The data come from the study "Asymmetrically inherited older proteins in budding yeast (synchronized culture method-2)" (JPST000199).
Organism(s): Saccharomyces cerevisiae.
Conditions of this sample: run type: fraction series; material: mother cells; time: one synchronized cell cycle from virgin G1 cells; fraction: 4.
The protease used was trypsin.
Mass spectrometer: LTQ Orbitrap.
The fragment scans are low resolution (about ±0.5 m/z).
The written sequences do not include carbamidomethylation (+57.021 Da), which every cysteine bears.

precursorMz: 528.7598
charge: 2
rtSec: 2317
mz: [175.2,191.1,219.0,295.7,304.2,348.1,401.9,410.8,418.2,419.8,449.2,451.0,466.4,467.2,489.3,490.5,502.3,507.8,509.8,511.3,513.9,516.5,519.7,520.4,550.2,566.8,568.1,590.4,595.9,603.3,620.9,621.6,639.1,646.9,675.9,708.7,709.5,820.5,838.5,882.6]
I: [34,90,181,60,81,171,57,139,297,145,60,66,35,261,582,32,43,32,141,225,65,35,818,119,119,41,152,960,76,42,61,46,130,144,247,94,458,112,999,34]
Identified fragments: -
Best candidate: unassigned